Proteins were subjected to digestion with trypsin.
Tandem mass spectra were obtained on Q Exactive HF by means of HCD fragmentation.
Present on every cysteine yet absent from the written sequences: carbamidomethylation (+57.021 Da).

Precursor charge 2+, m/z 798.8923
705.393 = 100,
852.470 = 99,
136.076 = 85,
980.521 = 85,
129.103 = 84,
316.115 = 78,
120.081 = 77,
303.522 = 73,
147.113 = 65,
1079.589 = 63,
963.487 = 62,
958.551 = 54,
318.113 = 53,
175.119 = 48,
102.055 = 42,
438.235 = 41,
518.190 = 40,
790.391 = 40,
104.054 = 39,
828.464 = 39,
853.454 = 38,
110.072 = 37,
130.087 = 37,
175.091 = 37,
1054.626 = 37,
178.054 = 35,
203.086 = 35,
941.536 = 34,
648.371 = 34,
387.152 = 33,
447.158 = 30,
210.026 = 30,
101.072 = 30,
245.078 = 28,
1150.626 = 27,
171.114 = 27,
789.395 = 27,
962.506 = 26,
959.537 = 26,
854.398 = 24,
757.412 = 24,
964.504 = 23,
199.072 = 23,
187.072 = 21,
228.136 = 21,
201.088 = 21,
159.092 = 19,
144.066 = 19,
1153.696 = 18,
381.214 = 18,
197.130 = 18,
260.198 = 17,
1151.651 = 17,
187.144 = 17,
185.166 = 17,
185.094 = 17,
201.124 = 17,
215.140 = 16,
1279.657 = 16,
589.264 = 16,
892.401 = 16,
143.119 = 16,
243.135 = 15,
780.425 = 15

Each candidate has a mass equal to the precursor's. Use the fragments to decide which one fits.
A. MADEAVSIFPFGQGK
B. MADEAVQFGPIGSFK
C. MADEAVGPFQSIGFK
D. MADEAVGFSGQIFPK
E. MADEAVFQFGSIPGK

B, namely MADEAVQFGPIGSFK. Count of matched b and y ions: 9 for A, 15 for B, 9 for C, 9 for D and 11 for E.

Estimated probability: 99%
Marked peaks: 101.072 [Imm-Q], 102.055 [Imm-E], 104.054 [Imm-M], 120.081 [Imm-F], 129.103 [y1-H2O], 130.087 [y1-NH3], 143.119 [internal AV-CO], 147.113 [y1], 171.114 [internal AV], 175.091 [a2], 187.072 [internal AD], 201.088 [internal EA], 203.086 [b2], 228.136 [internal VQ], 245.078 [internal DE], 316.115 [internal ADE], 318.113 [b3], 381.214 [y3], 387.152 [internal ADEA], 438.235 [y4], 447.158 [b4], 518.190 [b5], 648.371 [y6], 705.393 [y7], 852.470 [y8], 892.401 [b8], 962.506 [y9-H2O], 963.487 [y9-NH3], 980.521 [y9], 1079.589 [y10], 1150.626 [y11], 1279.657 [y12]